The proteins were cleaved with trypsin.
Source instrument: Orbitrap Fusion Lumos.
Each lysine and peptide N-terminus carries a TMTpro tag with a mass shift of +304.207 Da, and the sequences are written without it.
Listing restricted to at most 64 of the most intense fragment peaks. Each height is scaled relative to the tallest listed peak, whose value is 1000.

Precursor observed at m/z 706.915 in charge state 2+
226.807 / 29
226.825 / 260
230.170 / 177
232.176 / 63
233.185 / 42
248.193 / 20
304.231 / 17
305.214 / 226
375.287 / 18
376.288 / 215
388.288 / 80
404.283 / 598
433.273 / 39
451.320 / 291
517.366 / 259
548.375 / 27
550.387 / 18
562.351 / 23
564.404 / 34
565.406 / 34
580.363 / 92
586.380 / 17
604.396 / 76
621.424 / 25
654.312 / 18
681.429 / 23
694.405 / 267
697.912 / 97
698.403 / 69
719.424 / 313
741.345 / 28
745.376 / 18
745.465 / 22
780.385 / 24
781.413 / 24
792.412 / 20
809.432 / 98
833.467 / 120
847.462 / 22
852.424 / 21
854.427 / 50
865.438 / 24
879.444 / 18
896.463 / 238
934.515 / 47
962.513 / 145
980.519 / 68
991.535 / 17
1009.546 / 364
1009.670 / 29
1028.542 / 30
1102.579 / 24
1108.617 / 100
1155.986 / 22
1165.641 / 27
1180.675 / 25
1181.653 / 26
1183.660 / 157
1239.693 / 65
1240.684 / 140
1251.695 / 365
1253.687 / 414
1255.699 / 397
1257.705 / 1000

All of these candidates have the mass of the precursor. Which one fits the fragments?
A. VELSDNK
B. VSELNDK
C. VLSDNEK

Which one? C, VLSDNEK.

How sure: almost certain
Ions assigned: 451.320: y1 | 580.363: y2 | 694.405: y3 | 809.432: y4 | 896.463: y5 | 1009.546: y6 | 404.283: b1 | 517.366: b2 | 604.396: b3 | 719.424: b4 | 833.467: b5 | 962.513: b6 | 562.351: y2-H2O | 792.412: y4-NH3 | 879.444: y5-NH3 | 991.535: y6-H2O | 376.288: a1 | 934.515: a6 | 697.912: p-H2O++ | 698.403: p-NH3++ | 305.214: intact tag